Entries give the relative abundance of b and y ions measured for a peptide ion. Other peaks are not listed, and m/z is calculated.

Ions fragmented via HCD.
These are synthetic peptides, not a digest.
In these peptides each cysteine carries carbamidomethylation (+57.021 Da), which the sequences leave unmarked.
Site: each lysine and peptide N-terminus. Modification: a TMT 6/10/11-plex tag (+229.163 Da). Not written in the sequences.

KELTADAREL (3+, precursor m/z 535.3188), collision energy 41
132.102	9	y1
261.145	3	y2
294.218	12	b1^2+
358.739	49	b2^2+
415.281	19	b3^2+
417.246	4	y3
465.805	21	b4^2+
488.283	100	y4
501.323	13	b5^2+
558.837	86	b6^2+
587.428	2	b1
594.355	10	b7^2+
674.347	3	y6
716.471	1	b2
775.394	7	y7
888.479	4	y8
1017.521	3	y9

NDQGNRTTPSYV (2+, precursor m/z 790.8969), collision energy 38
281.150	26	y2
344.213	22	b1
368.182	4	y3
457.736	22	b6^2+
459.240	100	b2
465.234	30	y4
508.260	7	b7^2+
558.783	19	b8^2+
566.282	4	y5
587.299	15	b3
644.320	11	b4
650.826	22	b10^2+
732.357	26	b11^2+
758.363	15	b5
823.431	4	y7
937.474	4	y8
994.495	7	y9
1116.560	7	b8
1122.554	48	y10
1237.581	11	y11

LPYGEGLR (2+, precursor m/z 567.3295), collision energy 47
175.119	100	y1
288.203	7	y2
343.254	94	b1
345.224	57	y3
440.307	9	b2
531.289	15	y5
603.370	11	b3
660.392	15	b4
694.352	12	y6
789.434	10	b5
791.405	46	y7
846.456	7	b6

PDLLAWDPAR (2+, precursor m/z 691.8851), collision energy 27
175.119	7	y1
343.209	100	y3
442.250	13	b2
555.334	3	b3
668.418	5	b4
715.352	2	y6
739.455	4	b5
828.436	1	y7
925.534	2	b6
941.520	6	y8
1040.561	44	b7
1208.651	1	b9

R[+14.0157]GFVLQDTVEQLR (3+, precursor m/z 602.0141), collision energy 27
175.119	24	y1
288.203	5	y2
302.692	4	b3^2+
322.690	2	y5^2+
352.226	14	b4^2+
373.214	3	y6^2+
408.768	38	b5^2+
416.262	22	y3
472.798	63	b6^2+
494.757	9	y8^2+
530.311	100	b7^2+
545.304	37	y4
551.299	3	y9^2+
580.835	34	b8^2+
630.369	21	b9^2+
644.373	28	y5
694.890	19	b10^2+
703.445	9	b4
745.420	48	y6
758.920	14	b11^2+
815.462	5	b12^2+
860.447	40	y7
944.588	2	b6
988.506	14	y8
1101.590	3	y9

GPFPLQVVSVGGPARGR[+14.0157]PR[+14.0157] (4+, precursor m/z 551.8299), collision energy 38
189.135	2	y1
286.187	3	y2
287.192	7	b1
379.892	1	y11^3+
384.244	3	b2
412.914	3	y12^3+
447.773	2	y8^2+
476.283	10	y9^2+
525.818	9	y10^2+
526.318	6	y15^3+
531.313	100	b3
569.334	40	y11^2+
618.868	40	y12^2+
628.366	1	b4
640.377	3	b17^3+
668.402	25	y13^2+
732.431	19	y14^2+
741.450	20	b5
788.973	3	y15^2+
837.500	1	y16^2+
869.508	11	b6
968.577	2	b7

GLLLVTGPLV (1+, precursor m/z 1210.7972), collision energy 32
231.170	3	y2
287.192	7	b1
328.223	4	y3
385.245	3	y4
400.276	27	b2
513.360	77	b3
626.444	100	b4
725.512	74	b5
826.560	30	b6
883.581	31	b7
980.634	4	b8
1093.718	6	b9

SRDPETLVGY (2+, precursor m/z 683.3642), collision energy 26
182.081	6	y1
239.103	9	y2
338.171	5	y3
407.716	5	b5^2+
458.240	6	b6^2+
473.303	2	b2
514.782	40	b7^2+
564.317	100	b8^2+
588.330	32	b3
592.827	43	b9^2+
778.398	19	y7
814.426	2	b5
915.473	4	b6
1028.557	19	b7
1127.626	9	b8
1184.647	2	b9